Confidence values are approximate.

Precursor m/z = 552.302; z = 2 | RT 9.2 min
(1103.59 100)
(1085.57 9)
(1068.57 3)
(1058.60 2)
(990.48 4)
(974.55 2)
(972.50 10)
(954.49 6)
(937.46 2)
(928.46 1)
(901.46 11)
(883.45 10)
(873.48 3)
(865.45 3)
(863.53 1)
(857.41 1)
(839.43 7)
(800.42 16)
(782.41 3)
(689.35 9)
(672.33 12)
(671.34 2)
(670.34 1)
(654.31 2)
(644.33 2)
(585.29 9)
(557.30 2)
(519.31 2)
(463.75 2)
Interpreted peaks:
- y5, 519.31
- y9, 974.55
- b5, 585.29
- b6 +S, 672.33
- b7 +K, 800.42
- b8 +T, 901.46
- b9 +A, 972.50
- b6-H2O, 654.31
- b7-H2O, 782.41
- b8-H2O, 883.45
- b9-H2O, 954.49
- a5, 557.30
- a6, 644.33
- precursor, 1103.59
Candidate sequences:
  EREAVSKTAL	near certain
Mods: none
Formula: C46H82N14O17
Matched intensity: 79%
Bonds covered: 6 of 9
Protein match: RE1-silencing transcription factor (REST, Q13127)
Location: 981-990
Protein's organism: Homo sapiens
Observed mass: 1102.589 Da
Residues the ladder does not order: R2-V5

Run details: Source organism: Homo sapiens. Pleural effusion cells lysed; HLA class I complexes immunoprecipitated with W6/32 on Protein A resin, eluted with 10% acetic acid, filtered through a 5 kDa cutoff; Evosep One Whisper 20 SPD, timsTOF Pro 2 DDA with iRT peptides. No protease step here; the peptides were measured undigested. Instrument for these spectra: Bruker Daltonics timsTOF series.